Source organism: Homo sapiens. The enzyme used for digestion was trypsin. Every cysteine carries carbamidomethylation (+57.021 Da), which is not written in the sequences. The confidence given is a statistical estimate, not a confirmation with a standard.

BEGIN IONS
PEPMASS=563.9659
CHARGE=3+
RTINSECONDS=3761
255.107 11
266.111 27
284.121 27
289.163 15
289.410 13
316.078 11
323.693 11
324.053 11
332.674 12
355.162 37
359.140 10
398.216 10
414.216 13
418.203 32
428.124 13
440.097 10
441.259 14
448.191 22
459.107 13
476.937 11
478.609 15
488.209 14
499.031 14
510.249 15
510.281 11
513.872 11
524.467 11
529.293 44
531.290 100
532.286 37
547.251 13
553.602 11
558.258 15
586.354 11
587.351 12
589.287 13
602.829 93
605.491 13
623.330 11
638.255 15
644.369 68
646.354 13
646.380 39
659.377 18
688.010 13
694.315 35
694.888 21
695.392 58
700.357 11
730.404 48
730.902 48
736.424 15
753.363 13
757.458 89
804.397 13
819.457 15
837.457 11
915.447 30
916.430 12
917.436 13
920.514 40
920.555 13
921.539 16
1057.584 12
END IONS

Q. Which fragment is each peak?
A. 289.163 = y2+, 418.203 = y3+, 531.290 = y4+, 644.369 = y5+, 757.458 = y6+, 920.514 = y7+, 1057.584 = y8+, 529.293 = y8++, 602.829 = y9++, 659.377 = y10++, 694.888 = y11++, 730.404 = y12++, 284.121 = b3-H2O+, 355.162 = b4-H2O+, 915.447 = b8-H2O+, 398.216 = internal IFH, 414.216 = internal HYL, 730.902 = y12++ 13C

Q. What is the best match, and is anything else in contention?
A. ETAAIFHYLIIENR
Confidence: 0.99

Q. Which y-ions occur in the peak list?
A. y2, y3, y4, y5, y6, y7, y8, y9, y10, y11 and y12.

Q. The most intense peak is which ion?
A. The peak at m/z 531.290 belongs to y4+, i.e. the last 4 residues (IENR), charge 1+.